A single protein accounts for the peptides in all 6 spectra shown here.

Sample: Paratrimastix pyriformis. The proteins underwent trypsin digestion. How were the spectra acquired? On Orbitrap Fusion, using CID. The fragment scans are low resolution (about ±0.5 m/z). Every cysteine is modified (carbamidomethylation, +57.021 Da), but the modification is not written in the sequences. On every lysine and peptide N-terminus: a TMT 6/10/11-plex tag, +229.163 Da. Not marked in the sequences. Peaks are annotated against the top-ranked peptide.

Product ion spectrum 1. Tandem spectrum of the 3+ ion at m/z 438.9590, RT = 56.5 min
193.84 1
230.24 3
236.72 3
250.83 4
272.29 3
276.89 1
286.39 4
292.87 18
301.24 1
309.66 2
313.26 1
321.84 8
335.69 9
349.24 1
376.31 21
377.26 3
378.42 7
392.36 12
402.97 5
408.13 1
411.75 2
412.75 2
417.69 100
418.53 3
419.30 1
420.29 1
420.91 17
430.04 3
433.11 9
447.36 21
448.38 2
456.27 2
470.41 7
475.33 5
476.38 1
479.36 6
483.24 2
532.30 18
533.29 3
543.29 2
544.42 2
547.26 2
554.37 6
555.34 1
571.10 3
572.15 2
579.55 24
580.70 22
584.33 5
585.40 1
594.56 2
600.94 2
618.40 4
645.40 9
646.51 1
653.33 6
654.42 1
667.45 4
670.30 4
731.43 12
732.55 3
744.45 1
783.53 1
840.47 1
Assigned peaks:
* 376.31 = y1
* 532.30 = y3
* 420.91 = b6^2
* 392.36 = b5^2
* 645.40 = y4
* 335.69 = b4^2
* 433.11 = p-18^3
* 470.41 = b7^2
* 554.37 = b3-17
* 475.33 = y2
* 670.30 = b4
* 533.29 = y3 M+1
* 377.26 = y1 M+1
* 543.29 = a3
* 476.38 = y2 M+1
* 555.34 = b3-17 M+1
* 646.51 = y4 M+1
Assignment: RNAVLGVK - very high, 99%

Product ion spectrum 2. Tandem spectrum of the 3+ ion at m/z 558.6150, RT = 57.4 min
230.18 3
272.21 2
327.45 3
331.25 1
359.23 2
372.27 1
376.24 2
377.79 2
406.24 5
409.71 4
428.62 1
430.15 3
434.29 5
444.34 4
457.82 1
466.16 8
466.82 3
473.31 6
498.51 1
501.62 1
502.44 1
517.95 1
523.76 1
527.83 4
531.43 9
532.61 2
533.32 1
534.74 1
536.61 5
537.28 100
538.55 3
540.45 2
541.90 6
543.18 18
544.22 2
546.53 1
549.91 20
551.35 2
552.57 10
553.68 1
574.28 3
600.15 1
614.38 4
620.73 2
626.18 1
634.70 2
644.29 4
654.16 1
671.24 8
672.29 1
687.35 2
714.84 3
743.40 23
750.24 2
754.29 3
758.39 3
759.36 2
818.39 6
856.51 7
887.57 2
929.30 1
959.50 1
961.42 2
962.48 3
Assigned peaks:
* 743.40 = b5
* 543.18 = y4
* 552.57 = p-18^3
* 466.16 = y7^2
* 671.24 = y5
* 856.51 = b6
* 818.39 = y6
* 406.24 = y3
* 614.38 = b4
* 409.71 = y6^2
* 714.84 = b10^2
* 687.35 = y11^2
* 544.22 = y4 M+1
* 672.29 = y5 M+1
Assignment: ALEAEIM[Oxidation]QHCAR - very high, 99%

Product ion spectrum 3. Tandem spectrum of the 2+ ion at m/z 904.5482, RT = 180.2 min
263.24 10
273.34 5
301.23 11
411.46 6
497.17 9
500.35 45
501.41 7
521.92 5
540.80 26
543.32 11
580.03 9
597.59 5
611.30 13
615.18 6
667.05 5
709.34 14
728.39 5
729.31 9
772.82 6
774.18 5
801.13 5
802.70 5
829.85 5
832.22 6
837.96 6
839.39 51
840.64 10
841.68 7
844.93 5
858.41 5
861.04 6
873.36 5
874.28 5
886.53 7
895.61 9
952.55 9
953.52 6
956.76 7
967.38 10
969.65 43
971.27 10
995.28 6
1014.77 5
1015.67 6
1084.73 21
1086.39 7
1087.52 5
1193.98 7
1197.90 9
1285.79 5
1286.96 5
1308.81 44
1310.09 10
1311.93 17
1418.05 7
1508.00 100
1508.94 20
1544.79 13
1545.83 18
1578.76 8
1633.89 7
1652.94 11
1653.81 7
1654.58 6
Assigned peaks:
* 1508.00 = y13
* 839.39 = b6
* 500.35 = y4
* 1308.81 = b10
* 969.65 = y8
* 1084.73 = y9
* 1508.94 = y13 M+1
* 1311.93 = y11
* 611.30 = b4
* 301.23 = b1
* 967.38 = b7
* 497.17 = b3
* 895.61 = p-18^2
* 952.55 = y8-17
* 1197.90 = y10
* 501.41 = y4 M+1
* 1633.89 = b13
* 953.52 = y8-17 M+1
* 273.34 = a1
* 728.39 = y6
Assignment: APVNIDQLIDVILR - very high, 99%

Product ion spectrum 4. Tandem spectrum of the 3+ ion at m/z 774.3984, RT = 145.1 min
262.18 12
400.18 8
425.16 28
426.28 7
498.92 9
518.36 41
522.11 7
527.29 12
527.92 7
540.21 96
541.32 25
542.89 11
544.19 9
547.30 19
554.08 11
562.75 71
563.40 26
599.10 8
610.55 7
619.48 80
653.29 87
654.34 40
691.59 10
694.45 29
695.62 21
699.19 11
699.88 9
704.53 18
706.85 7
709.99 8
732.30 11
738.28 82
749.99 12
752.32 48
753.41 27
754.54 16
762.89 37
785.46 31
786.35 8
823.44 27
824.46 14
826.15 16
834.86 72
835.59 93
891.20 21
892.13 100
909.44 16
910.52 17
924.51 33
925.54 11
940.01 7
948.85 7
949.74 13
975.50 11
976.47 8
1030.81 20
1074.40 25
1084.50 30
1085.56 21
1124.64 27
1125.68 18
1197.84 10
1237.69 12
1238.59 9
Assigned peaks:
* 540.21 = y4
* 653.29 = y5
* 619.48 = b10^2
* 834.86 = b14^2
* 562.75 = b9^2
* 752.32 = y6
* 654.34 = y5 M+1
* 924.51 = y8
* 785.46 = b13^2
* 1084.50 = y9
* 694.45 = b4
* 425.16 = y3
* 753.41 = y6 M+1
* 1124.64 = b9
* 823.44 = y7
* 541.32 = y4 M+1
* 1085.56 = y9 M+1
* 1030.81 = b17^2
* 547.30 = b3
* 1125.68 = b9 M+1
* 909.44 = b6
* 826.15 = b14-18^2
* 824.46 = y7 M+1
* 262.18 = y2
* 749.99 = b12^2
* 527.29 = b8^2
* 1237.69 = b10
* 542.89 = y9^2
* 925.54 = y8 M+1
* 498.92 = b7^2
* 1238.59 = b10 M+1
* 400.18 = b2
* 522.11 = y4-18
* 948.85 = b16^2
* 940.01 = b16-18^2
* 706.85 = y13^2
* 610.55 = b10-18^2
* 426.28 = y3 M+1
Assignment: VAFFSQSGALCTAVLDYSR - very high, 99%

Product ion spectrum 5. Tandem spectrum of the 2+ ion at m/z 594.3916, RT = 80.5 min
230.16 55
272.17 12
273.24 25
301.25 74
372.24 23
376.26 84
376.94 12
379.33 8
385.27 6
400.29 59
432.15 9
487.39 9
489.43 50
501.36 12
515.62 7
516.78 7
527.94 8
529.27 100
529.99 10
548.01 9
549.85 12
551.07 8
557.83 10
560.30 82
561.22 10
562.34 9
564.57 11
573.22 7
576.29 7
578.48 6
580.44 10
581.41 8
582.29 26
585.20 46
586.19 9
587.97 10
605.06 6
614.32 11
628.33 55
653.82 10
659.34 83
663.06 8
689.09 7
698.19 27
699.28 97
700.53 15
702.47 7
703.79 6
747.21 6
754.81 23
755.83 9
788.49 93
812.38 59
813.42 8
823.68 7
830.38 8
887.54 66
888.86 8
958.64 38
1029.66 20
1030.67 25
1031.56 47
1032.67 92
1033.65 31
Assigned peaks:
* 529.27 = b3
* 699.28 = b5
* 788.49 = y5
* 376.26 = y1
* 659.34 = y4
* 560.30 = y3
* 301.25 = b1
* 887.54 = y6
* 812.38 = b6
* 400.29 = b2
* 628.33 = b4
* 489.43 = y2
* 585.20 = p-18^2
* 273.24 = a1
* 372.24 = a2
* 501.36 = a3
* 561.22 = y3 M+1
* 813.42 = b6 M+1
Assignment: AVEVAIK - very high, 99%

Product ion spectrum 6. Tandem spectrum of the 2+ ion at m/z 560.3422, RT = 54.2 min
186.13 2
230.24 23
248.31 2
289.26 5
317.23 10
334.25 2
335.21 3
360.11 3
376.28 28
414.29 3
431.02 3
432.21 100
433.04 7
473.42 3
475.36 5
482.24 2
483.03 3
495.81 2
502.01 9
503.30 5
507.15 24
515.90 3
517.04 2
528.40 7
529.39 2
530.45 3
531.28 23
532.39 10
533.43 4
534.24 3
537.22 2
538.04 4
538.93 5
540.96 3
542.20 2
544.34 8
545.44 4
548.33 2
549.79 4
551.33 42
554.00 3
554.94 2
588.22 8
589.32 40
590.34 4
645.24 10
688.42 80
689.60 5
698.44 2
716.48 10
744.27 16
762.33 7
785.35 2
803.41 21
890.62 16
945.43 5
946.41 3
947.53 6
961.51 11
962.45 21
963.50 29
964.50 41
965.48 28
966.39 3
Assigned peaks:
* 432.21 = b2
* 688.42 = y5
* 551.33 = p-18^2
* 589.32 = y4
* 376.28 = y1
* 531.28 = b3
* 803.41 = y6
* 744.27 = b6
* 317.23 = b1
* 645.24 = b5
* 588.22 = b4
* 433.04 = b2 M+1
* 289.26 = a1
* 475.36 = y2
* 503.30 = a3
* 689.60 = y5 M+1
* 590.34 = y4 M+1
* 414.29 = b2-18
* 785.35 = y6-18
Assignment: SDVGGVK - very high, 99%

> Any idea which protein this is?
Acetyl-CoA synthetase (PAPYR_1269, A0ABQ8UX06).

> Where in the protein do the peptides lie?
RNAVLGVK (182-189), ALEAEIMQHCAR (244-255), VAFFSQSGALCTAVLDYSR (288-306), AVEVAIK (496-502), SDVGGVK (678-684), APVNIDQLIDVILR (791-804).

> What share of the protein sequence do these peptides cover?
Together they cover 67 out of 862 residues (8%).